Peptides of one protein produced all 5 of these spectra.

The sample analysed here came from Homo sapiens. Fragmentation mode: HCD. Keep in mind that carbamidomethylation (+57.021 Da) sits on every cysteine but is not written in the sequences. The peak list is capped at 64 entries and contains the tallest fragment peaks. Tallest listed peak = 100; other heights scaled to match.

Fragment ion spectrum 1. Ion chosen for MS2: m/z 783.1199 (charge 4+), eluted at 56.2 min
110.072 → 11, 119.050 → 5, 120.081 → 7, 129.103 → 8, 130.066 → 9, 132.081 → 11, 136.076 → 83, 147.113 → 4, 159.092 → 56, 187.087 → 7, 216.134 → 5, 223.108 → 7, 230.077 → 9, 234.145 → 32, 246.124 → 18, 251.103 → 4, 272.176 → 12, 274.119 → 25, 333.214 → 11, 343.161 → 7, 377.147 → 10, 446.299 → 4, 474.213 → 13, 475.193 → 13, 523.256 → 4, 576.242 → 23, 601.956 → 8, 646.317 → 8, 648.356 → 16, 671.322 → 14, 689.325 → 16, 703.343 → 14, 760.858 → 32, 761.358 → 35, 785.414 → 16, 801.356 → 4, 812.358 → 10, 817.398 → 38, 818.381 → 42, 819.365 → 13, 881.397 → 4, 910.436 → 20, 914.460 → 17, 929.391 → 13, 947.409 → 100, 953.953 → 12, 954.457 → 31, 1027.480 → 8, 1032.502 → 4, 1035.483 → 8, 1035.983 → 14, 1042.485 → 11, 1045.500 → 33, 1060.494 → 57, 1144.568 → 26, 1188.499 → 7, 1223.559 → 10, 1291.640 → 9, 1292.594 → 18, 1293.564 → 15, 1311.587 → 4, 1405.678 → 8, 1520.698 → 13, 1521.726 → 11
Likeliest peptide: SSYHTLEEIYSWIDNFVMEHSDIVSK, 0.99
Assignments:
ion	m/z
b8+	947.409
imm Y	136.076
b9+	1060.494
imm W	159.092
y14++	817.398
y25++++	761.358
y9+	1045.500
y2+	234.145
y13++	760.858
y10+	1144.568
int SW	274.119
b5+	576.242
y15++	910.436
int SW-CO	246.124
y8+	914.460
y6+	648.356
b6+	689.325
y7+	785.414
y12++	703.343
y17++ M+1	1035.983
b6-H2O+	671.322
y13+	1520.698
b8++	474.213
b4+	475.193
b8-H2O+	929.391
y16++	953.953
imm H	110.072
b9-H2O+	1042.485
y25++	1521.726
y3+	333.214
b10+	1223.559
int DNF	377.147
y11+	1291.640
int DN	230.077
y17++	1035.483
y1-H2O+	129.103
y9-H2O+	1027.480
y12+	1405.678
y11++	646.317
int SY-CO	223.108
int IDN	343.161
imm F	120.081
y2-H2O+	216.134
int SY	251.103
a9+	1032.502
y9++	523.256
y1+	147.113
y4+	446.299

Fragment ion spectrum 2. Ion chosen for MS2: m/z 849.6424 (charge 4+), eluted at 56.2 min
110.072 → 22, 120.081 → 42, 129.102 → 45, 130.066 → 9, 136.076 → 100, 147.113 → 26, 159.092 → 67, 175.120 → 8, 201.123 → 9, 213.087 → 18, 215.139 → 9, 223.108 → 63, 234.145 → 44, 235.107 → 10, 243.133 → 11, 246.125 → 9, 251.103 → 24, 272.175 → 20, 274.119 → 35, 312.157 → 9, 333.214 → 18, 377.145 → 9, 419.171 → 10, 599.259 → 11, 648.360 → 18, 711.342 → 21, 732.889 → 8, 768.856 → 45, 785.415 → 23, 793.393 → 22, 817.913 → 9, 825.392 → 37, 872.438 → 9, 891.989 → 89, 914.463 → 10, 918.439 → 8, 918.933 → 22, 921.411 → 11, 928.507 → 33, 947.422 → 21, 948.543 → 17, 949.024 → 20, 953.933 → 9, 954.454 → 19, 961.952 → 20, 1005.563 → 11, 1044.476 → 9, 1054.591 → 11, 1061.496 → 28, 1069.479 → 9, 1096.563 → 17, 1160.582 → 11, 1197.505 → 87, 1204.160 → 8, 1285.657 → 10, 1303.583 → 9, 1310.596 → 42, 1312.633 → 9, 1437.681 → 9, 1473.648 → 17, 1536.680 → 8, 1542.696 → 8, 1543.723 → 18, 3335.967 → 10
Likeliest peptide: SYSSYHTLEEIYSWIDNFVM[Oxidation]EHSDIVSK, 0.99
Assignments:
ion	m/z
imm Y	136.076
b10+	1197.505
imm W	159.092
a2+	223.108
y13++	768.856
y1-H2O+	129.102
y2+	234.145
b11+	1310.596
imm F	120.081
y14++	825.392
int SW	274.119
y9+	1061.496
y1+	147.113
b2+	251.103
y7+	785.415
imm H	110.072
y14-CH4SO++	793.393
y12++	711.342
y16++	961.952
y3+	333.214
y6+	648.360
y10-CH4SO+	1096.563
b12+	1473.648
b8-H2O+	921.411
b10++	599.259
int LE	243.133
y8+	914.463
y4-NH3++	215.139
y9-NH3+	1044.476
int SW-CO	246.125
int DNF	377.145
b13-H2O+	1542.696
y15++	918.439

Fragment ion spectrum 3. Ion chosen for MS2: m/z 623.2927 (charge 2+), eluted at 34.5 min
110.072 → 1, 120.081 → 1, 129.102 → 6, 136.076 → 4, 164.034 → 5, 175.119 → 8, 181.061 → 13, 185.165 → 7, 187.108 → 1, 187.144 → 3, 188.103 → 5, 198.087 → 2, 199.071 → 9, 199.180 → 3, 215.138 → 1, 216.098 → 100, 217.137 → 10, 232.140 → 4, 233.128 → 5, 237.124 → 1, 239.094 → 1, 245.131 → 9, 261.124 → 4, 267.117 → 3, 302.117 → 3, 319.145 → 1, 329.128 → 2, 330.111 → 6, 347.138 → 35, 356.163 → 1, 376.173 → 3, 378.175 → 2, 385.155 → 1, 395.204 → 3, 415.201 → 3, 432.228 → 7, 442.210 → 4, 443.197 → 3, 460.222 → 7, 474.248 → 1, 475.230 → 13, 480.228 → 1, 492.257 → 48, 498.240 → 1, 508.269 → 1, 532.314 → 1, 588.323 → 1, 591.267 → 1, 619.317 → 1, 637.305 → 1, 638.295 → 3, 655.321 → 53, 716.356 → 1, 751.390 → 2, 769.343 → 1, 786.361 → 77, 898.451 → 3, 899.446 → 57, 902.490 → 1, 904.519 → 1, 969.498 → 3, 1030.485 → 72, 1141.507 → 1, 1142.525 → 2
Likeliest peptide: SQMLMYPYGR, 0.99
Assignments:
ion	m/z
b2+	216.098
y6+	786.361
y8+	1030.485
y7+	899.446
y5+	655.321
y4+	492.257
b3+	347.138
y4-NH3+	475.230
int ML-CO	217.137
int ML	245.131
b2-NH3+	199.071
y1+	175.119
b4+	460.222
a4+	432.228
b3-NH3+	330.111
int YP-CO	233.128
a2+	188.103
imm Y	136.076
y2+	232.140
int YP	261.124
b4-H2O+	442.210
y3+	395.204
int MLM	376.173
b4-NH3+	443.197
y5-NH3+	638.295
b3-H2O+	329.128
b2-H2O+	198.087
y3-NH3+	378.175
b5+	591.267
y9-NH3+	1141.507
a3+	319.145
y4-H2O+	474.248

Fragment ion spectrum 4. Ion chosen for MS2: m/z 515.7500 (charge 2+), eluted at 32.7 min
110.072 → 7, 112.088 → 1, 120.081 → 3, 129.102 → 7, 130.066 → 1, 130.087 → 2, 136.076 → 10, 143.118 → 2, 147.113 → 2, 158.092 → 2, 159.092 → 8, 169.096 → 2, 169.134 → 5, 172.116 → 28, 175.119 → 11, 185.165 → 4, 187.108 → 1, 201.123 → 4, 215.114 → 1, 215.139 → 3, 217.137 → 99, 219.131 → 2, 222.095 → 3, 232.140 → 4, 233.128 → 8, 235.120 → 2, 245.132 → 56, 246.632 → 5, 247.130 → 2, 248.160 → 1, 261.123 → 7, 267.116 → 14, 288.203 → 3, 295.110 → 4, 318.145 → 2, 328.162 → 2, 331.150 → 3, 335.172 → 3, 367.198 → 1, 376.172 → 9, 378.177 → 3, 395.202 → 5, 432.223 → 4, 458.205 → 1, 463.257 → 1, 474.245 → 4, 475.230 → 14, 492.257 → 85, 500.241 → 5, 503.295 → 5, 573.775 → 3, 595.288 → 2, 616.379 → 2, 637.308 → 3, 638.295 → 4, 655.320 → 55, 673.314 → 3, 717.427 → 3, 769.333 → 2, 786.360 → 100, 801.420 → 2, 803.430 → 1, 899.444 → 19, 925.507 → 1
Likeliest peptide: MLMYPYGR, 0.90
Assignments:
ion	m/z
y6+	786.360
a2+	217.137
y4+	492.257
b2+	245.132
y5+	655.320
y7+	899.444
int MY-CO	267.116
y4-NH3+	475.230
y1+	175.119
imm Y	136.076
b3+	376.172
int YP-CO	233.128
int YP	261.123
y3+	395.202
y4++	246.632
int MY	295.110
y5-NH3+	638.295
y4-H2O+	474.245
y2+	232.140
y3-NH3+	378.177
y1-NH3+	158.092
int PYG	318.145
y5++	328.162
y6-NH3+	769.333
y2-NH3+	215.114
imm R-NH3	112.088

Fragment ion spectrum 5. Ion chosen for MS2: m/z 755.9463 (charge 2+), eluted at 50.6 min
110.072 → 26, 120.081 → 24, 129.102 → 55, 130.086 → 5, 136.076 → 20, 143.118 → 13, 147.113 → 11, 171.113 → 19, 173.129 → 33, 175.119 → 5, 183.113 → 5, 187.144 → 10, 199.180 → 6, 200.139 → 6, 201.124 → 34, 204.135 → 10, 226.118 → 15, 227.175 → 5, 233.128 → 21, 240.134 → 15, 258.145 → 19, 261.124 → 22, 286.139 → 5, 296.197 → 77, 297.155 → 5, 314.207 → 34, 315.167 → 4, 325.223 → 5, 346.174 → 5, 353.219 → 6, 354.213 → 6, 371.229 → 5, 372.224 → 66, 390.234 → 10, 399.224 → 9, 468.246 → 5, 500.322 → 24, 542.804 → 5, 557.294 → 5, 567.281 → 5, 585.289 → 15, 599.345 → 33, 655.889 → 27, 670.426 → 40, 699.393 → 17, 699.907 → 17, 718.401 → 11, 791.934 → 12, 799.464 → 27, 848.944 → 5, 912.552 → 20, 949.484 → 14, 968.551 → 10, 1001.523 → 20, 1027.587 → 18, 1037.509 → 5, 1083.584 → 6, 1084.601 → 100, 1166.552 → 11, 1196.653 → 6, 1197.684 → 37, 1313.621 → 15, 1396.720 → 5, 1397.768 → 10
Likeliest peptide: LSLLGDLEGLKPQK, 0.99
Assignments:
ion	m/z
y10+	1084.601
b3-H2O+	296.197
y3+	372.224
y1-H2O+	129.102
y6+	670.426
y11+	1197.684
b2+	201.124
b3+	314.207
b6+	599.345
a2+	173.129
y12++	655.889
y7+	799.464
y4+	500.322
y8+	912.552
int LG	171.113
y2-NH3+	258.145
y9+	1027.587
int PQ	226.118
int LG-CO	143.118
y1+	147.113
int LLGD	399.224
y3-H2O+	354.213
int LL-CO	199.180
int LL	227.175
b2-H2O+	183.113
y1-NH3+	130.086
int LGD	286.139
int SLLG	371.229
y10++	542.804

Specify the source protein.
Carboxypeptidase A5 (CPA5, Q8WXQ8).

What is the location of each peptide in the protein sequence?
LSLLGDLEGLKPQK (53-66), SYSSYHTLEEIYSWIDNFVMEHSDIVSK (135-162), SSYHTLEEIYSWIDNFVMEHSDIVSK (137-162), SQMLMYPYGR (326-335), MLMYPYGR (328-335).

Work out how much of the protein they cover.
12% of the protein: 52 of 436 residues.